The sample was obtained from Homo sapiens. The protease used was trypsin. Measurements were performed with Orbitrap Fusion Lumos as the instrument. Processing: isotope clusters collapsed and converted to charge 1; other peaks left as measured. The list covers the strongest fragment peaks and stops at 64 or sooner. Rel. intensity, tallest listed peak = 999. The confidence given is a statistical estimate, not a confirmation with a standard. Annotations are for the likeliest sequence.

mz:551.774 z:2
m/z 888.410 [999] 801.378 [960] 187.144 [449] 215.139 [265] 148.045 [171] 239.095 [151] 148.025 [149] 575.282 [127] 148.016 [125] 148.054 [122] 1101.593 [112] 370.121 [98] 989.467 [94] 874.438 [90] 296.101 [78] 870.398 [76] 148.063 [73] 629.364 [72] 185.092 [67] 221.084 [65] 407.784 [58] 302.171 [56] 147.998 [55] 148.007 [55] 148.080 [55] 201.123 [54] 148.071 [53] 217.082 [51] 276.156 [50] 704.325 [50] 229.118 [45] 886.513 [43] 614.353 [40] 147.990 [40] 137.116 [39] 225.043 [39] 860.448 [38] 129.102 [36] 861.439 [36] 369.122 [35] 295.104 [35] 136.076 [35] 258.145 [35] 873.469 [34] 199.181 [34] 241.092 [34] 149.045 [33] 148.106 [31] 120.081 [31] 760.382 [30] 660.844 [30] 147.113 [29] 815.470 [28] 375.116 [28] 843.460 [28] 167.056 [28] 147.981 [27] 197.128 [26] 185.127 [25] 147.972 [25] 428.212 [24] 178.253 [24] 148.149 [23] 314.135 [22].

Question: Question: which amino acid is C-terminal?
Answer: Arginine, written R.

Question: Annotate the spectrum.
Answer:
* 120.08 = Imm-F
* 185.09 = internal-SP
* 185.13 = y1
* 187.14 = a2
* 197.13 = b2-H2O
* 201.12 = internal-LS
* 215.14 = b2
* 302.17 = b3
* 314.14 = internal-SPE
* 428.21 = y3
* 575.28 = y4
* 704.33 = y5
* 801.38 = y6
* 870.40 = y7-H2O
* 888.41 = y7

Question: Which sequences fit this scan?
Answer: TLSPEFNER(+10.01) (0.99)

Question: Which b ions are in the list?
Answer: b2 and b3.